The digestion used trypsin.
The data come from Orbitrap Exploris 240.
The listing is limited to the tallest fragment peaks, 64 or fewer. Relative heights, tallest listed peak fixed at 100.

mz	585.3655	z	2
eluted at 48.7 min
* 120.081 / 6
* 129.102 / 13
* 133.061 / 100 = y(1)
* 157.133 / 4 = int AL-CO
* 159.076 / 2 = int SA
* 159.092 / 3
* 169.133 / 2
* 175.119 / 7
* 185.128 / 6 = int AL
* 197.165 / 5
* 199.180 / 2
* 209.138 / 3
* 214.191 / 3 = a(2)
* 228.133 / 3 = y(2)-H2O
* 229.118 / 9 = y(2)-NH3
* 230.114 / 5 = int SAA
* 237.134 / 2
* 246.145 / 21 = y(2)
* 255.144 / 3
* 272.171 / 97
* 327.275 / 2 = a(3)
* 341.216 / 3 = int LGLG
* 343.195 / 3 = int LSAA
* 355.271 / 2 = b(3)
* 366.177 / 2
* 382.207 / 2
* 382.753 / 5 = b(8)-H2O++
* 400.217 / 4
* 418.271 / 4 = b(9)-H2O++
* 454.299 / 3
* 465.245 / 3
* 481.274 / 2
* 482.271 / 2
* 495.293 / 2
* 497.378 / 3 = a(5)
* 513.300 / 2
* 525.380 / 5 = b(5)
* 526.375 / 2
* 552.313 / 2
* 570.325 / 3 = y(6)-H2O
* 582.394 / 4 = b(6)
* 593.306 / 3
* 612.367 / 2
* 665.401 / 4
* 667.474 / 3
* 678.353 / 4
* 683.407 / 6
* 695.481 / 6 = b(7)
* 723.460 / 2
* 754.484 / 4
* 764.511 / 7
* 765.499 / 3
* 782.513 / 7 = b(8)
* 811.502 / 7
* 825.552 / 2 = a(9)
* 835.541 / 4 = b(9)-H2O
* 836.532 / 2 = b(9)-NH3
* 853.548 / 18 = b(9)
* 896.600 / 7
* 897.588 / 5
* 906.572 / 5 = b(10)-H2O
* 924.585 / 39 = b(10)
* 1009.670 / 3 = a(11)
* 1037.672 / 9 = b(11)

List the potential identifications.
KILGLGLSAALN
Confidence: 99%

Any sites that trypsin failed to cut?
1, namely after K1.

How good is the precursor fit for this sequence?
The calculated m/z is 585.3663, so the error is -1.3 ppm.

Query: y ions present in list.
y1 and y2.